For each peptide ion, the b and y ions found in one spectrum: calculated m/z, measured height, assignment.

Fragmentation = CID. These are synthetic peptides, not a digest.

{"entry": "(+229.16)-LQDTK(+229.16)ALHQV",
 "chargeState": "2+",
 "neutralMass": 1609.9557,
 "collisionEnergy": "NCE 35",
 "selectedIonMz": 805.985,
 "peak_list": [[343.254, 9, "b1"], [383.204, 9, "y3"], [471.313, 4, "b2"], [496.288, 1, "y4"], [522.826, 3, "b5 2+"], [558.345, 16, "b6 2+"], [567.325, 4, "y5"], [586.340, 54, "b3"], [614.887, 20, "b7 2+"], [634.862, 5, "y9 2+"], [683.416, 91, "b8 2+"], [687.387, 4, "b4"], [747.446, 100, "b9 2+"], [924.583, 6, "y6"], [1025.630, 31, "y7"], [1044.645, 8, "b5"], [1115.682, 11, "b6"], [1140.657, 3, "y8"], [1228.767, 24, "b7"], [1268.716, 8, "y9"], [1365.825, 2, "b8"]]}

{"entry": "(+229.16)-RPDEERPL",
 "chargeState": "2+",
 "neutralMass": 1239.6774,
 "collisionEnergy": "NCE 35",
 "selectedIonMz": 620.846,
 "peak_list": [[229.155, 2, "y2"], [257.653, 1, "y4 2+"], [364.200, 1, "b4 2+"], [379.688, 1, "y6 2+"], [385.256, 16, "y3"], [386.271, 24, "b1"], [428.214, 4, "y7 2+"], [428.722, 1, "b5 2+"], [483.324, 2, "b2"], [506.772, 77, "b6 2+"], [514.298, 70, "y4"], [555.299, 22, "b7 2+"], [598.351, 100, "b3"], [643.341, 53, "y5"], [727.394, 36, "b4"], [855.421, 34, "y7"], [856.436, 28, "b5"], [1012.537, 2, "b6"]]}

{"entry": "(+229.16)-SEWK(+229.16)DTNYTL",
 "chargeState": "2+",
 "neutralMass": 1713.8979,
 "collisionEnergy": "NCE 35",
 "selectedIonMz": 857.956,
 "peak_list": [[317.202, 3, "b1"], [446.245, 12, "b2"], [510.256, 1, "y4"], [552.808, 100, "b5 2+"], [603.332, 7, "b6 2+"], [611.304, 4, "y5"], [632.324, 3, "b3"], [660.353, 49, "b7 2+"], [699.859, 2, "y9 2+"], [726.330, 13, "y6"], [741.885, 70, "b8 2+"], [792.409, 54, "b9 2+"], [989.582, 3, "b4"], [1083.588, 5, "y7"], [1104.609, 9, "b5"], [1205.657, 1, "b6"], [1269.668, 10, "y8"], [1319.700, 2, "b7"], [1398.710, 3, "y9"]]}

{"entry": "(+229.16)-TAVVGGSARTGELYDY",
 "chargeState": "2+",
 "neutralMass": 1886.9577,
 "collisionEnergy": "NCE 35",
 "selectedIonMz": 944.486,
 "peak_list": [[331.218, 3, "b1"], [402.255, 6, "b2"], [501.323, 10, "b3"], [600.392, 8, "b4"], [644.794, 1, "y12 2+"], [657.413, 3, "b5"], [658.362, 13, "b12 2+"], [714.435, 5, "b6"], [714.904, 3, "b13 2+"], [796.436, 9, "b14 2+"], [801.467, 2, "b7"], [853.949, 100, "b15 2+"], [872.504, 1, "b8"], [1028.605, 2, "b9"], [1087.505, 1, "y9"], [1174.537, 1, "y10"], [1231.559, 4, "y11"], [1288.580, 13, "y12"], [1315.717, 1, "b12"], [1387.649, 10, "y13"], [1486.717, 4, "y14"], [1557.754, 3, "y15"]]}

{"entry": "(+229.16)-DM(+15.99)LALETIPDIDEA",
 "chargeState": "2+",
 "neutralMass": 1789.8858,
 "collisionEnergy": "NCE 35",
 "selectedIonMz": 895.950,
 "peak_list": [[659.288, 100, "y6"], [676.354, 1, "b4"], [772.372, 6, "y7"], [789.438, 7, "b5"], [873.420, 9, "y8"], [918.480, 6, "b6"], [1002.463, 4, "y9"], [1019.528, 5, "b7"], [1115.547, 6, "y10"], [1132.612, 98, "b8"], [1457.776, 2, "b11"]]}

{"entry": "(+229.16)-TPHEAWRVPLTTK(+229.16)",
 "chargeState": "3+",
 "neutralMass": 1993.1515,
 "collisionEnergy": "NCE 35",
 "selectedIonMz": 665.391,
 "peak_list": [[283.168, 1, "b3 2+"], [331.218, 21, "b1"], [347.690, 2, "b4 2+"], [376.276, 7, "y1"], [383.208, 6, "b5 2+"], [394.758, 2, "y5 2+"], [444.292, 1, "y6 2+"], [476.248, 3, "b6 2+"], [477.323, 6, "y2"], [554.298, 35, "b7 2+"], [565.330, 4, "b3"], [578.371, 8, "y3"], [603.833, 13, "b8 2+"], [615.382, 5, "y8 2+"], [650.901, 100, "y9 2+"], [652.359, 11, "b9 2+"], [691.455, 2, "y4"], [694.372, 15, "b4"], [708.901, 3, "b10 2+"], [715.422, 9, "y10 2+"], [759.425, 2, "b11 2+"], [765.409, 4, "b5"], [783.951, 4, "y11 2+"], [788.508, 36, "y5"], [809.949, 4, "b12 2+"], [832.478, 67, "y12 2+"], [887.576, 12, "y6"], [951.489, 2, "b6"], [1206.658, 1, "b8"]]}

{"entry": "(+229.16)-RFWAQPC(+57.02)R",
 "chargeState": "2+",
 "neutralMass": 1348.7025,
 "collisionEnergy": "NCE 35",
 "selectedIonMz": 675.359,
 "peak_list": [[316.153, 2, "y5 2+"], [335.150, 1, "y2"], [386.271, 12, "b1"], [395.732, 1, "b4 2+"], [432.202, 11, "y3"], [459.761, 9, "b5 2+"], [508.287, 4, "b6 2+"], [533.340, 4, "b2"], [560.261, 10, "y4"], [588.303, 100, "b7 2+"], [631.298, 11, "y5"], [719.419, 4, "b3"], [790.456, 8, "b4"], [817.377, 10, "y6"], [918.515, 32, "b5"], [964.446, 31, "y7"], [1175.598, 15, "b7"]]}

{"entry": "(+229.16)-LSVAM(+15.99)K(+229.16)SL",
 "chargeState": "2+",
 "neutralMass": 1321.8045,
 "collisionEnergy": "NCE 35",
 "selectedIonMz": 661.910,
 "peak_list": [[343.254, 88, "b1"], [430.286, 60, "b2"], [529.355, 84, "b3"], [552.846, 85, "b6 2+"], [576.392, 38, "y3"], [596.362, 86, "b7 2+"], [600.392, 66, "b4"], [723.427, 24, "y4"], [747.427, 15, "b5"], [794.464, 62, "y5"], [893.533, 27, "y6"], [980.565, 100, "y7"], [1104.685, 42, "b6"]]}